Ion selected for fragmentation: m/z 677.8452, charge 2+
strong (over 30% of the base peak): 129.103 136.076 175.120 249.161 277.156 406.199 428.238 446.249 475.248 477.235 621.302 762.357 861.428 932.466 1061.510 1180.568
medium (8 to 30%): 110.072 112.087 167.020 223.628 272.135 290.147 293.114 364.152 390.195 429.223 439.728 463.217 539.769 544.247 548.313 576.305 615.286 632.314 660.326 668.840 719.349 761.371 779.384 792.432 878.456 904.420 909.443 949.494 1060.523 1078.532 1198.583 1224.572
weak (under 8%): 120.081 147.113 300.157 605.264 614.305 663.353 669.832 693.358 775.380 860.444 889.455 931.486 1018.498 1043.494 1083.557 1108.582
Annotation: imm. R-NH3 (112.087), imm. F (120.081), imm. Y (136.076), y(1) (175.120), a(2) (249.161), y(2)-H2O (272.135), b(2) (277.156), y(2) (290.147), internal-YE (293.114), internal-EAV (300.157), internal-YEA (364.152), y(6)^2 (390.195), b(3) (406.199), y(3)-H2O (428.238), y(3)-NH3 (429.223), y(7)^2 (439.728), y(3) (446.249), internal-YEAV (463.217), y(8)^2 (475.248), b(4) (477.235), y(9)^2 (539.769), y(4)-NH3 (544.247), a(5) (548.313), b(5) (576.305), y(5)-H2O (614.305), y(5)-NH3 (615.286), y(10)^2 (621.302), y(5) (632.314), parent-H2O^2 (668.840), y(6)-H2O (761.371), y(6)-NH3 (762.357), y(6) (779.384), y(7)-H2O (860.444), y(7)-NH3 (861.428), y(7) (878.456), b(8) (909.443), y(8)-H2O (931.486), y(8)-NH3 (932.466), y(8) (949.494), y(9)-H2O (1060.523), y(9)-NH3 (1061.510), y(9) (1078.532), b(10) (1180.568), y(10)-NH3 (1224.572)
Hits:
  LYEAVFADRDR	99%
Monoisotopic mass: 1353.6677 Da
Precursor mass error: +6.0 ppm
Share of listed intensity explained: 85%
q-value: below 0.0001
Measured neutral mass: 1353.676 Da
Residues the ladder does not order: A7-D8

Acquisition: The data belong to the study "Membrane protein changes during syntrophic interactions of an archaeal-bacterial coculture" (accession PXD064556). The study covers Nitratidesulfovibrio vulgaris str. Hildenborough and Methanococcus maripaludis S2. Experimental condition: material: whole cells; medium: CCMA medium, anaerobic, 37 °C; time: stationary phase. The enzyme used for digestion was trypsin. Which instrument and fragmentation? Orbitrap Exploris 480 and HCD.